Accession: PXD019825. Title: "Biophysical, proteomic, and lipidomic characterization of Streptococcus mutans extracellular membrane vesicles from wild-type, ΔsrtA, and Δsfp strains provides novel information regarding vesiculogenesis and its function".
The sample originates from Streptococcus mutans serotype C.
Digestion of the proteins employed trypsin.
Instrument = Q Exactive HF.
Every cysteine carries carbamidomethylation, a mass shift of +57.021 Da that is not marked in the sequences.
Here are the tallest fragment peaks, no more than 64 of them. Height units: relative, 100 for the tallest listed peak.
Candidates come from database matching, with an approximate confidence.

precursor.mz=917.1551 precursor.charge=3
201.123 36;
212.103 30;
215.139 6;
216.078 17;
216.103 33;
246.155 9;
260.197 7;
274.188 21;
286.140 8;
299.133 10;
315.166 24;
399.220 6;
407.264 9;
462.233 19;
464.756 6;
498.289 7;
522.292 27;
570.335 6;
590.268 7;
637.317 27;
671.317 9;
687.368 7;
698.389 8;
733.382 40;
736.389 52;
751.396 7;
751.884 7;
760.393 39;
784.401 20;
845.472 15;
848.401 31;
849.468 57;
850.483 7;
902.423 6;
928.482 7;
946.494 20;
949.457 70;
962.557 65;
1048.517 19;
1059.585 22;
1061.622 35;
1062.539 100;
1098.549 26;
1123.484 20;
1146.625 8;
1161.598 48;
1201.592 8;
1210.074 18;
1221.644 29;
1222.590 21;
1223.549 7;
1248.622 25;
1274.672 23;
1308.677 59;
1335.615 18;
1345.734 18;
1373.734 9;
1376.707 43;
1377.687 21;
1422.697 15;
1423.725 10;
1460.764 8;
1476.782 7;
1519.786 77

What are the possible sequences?
1. RSLVNQFTLSQVSQVITDSAISEAR	0.99

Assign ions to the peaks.
* 246.16 = y2
* 315.17 = y6-17(2+)
* 462.23 = y4
* 464.76 = b8-18(2+)
* 570.34 = b5
* 687.37 = b12(2+)
* 698.39 = b6
* 733.38 = y7
* 845.47 = b7
* 848.40 = y8
* 928.48 = b8-18
* 946.49 = b8
* 949.46 = y9
* 1059.59 = b9
* 1062.54 = y10
* 1146.63 = b10
* 1161.60 = y11
* 1274.67 = b11
* 1373.73 = b12
* 1376.71 = y13
* 1460.76 = b13

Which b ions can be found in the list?
b5, b6, b7, b8, b9, b10, b11, b12 and b13.

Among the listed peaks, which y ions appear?
y2, y4, y7, y8, y9, y10, y11 and y13.

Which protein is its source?
Lactose phosphotransferase system repressor (IGS65_005465, A0AAX1K0S1), residues 209 to 233.